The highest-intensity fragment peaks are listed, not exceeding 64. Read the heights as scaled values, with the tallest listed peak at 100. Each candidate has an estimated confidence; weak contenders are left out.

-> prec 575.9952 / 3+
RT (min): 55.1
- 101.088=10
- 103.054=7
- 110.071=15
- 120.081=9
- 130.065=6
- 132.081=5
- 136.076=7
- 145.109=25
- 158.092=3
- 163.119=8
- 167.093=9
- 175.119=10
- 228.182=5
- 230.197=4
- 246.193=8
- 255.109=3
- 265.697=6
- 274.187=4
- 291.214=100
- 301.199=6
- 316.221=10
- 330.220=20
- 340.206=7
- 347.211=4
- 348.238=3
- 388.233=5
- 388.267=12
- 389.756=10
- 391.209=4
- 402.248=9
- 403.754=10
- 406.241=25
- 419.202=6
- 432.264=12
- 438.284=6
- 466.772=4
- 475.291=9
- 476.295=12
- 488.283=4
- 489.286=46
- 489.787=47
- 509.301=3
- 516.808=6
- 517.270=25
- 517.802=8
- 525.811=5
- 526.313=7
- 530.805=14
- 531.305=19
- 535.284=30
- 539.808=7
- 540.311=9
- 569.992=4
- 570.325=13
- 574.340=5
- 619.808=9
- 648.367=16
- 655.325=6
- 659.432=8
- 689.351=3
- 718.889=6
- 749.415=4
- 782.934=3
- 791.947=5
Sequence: [iTRAQ4plex]-LK[iTRAQ4plex]EFGNTLEDK[iTRAQ4plex] (firm)
Formula: C69[13C]9H128N17[15N]3O23; Theoretical neutral mass: 1724.9674 Da; Share of listed intensity explained: 62%; Cleavages seen: 9 of 10; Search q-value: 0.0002; Protein match: Apolipoprotein C-I (APOC1, P02654); Organism: Homo sapiens; Observed mass: 1724.964 Da; Order not shown by the fragments: L1-K2
Fragment assignments: 120.081 is imm(F); 145.109 is tag ion; 230.197 is a1; 265.697 is b2^2; 274.187 is y1-NH3; 291.214 is y1; 330.220 is b3^2; 388.233 is y2-H2O; 402.248 is int(K[iTRAQ4plex]E); 403.754 is b4^2; 406.241 is y2; 432.264 is b5^2; 489.286 is b6^2; 489.787 is b6^2+i; 517.270 is y3-H2O; 530.805 is b7-H2O^2; 535.284 is y3; 539.808 is b7^2; 540.311 is b7^2+i; 569.992 is prec-H2O^3; 570.325 is prec-NH3^3; 648.367 is y4; 659.432 is b3; 749.415 is y5

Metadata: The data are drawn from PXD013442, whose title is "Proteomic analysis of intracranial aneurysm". The analysed material came from Homo sapiens. Sample details: material: brain vessel tissue; groups in itraq mix: control and three intracranial aneurysm subgroups (pooled). Protease for the digest: trypsin. Note that the data were acquired on LTQ Orbitrap with HCD fragmentation.